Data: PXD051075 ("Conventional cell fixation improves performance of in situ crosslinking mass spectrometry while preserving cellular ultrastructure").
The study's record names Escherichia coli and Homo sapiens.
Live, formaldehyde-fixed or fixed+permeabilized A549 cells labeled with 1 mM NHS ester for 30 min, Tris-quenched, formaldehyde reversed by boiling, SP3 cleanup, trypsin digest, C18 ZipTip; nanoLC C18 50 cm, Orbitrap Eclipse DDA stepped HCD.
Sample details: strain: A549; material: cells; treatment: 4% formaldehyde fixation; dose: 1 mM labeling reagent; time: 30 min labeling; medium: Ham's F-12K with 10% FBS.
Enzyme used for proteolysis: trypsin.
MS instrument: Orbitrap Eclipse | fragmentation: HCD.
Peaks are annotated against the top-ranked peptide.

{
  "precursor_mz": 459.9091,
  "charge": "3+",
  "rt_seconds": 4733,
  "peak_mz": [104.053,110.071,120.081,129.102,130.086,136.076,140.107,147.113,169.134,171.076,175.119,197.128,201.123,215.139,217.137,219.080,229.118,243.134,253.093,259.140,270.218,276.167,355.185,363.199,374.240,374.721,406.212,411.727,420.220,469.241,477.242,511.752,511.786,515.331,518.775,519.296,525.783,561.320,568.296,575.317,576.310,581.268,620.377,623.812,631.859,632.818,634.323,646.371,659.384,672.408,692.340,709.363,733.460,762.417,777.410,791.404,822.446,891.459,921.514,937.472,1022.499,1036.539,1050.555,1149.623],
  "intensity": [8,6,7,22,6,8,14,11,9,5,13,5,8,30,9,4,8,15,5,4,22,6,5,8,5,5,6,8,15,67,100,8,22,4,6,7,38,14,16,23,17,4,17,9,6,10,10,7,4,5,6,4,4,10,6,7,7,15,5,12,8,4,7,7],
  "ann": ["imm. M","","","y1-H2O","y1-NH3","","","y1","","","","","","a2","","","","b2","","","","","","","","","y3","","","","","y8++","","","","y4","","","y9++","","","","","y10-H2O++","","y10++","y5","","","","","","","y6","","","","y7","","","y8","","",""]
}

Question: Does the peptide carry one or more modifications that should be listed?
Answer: Yes, the peptide is modified: carbamidomethylation on C9.

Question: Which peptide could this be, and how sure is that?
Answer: LELMEKDLC(+57.02)VK 0.99
Looks chimeric with: LDKSQIHDIVLVGGSTR/4 at m/z 460.26, with y1 175.12, b2 229.12, y2 276.17, y3 363.20, y4 420.22, y5 477.24, y6 576.31, b7 822.45, b8 937.47, b9 1050.56, b10 1149.62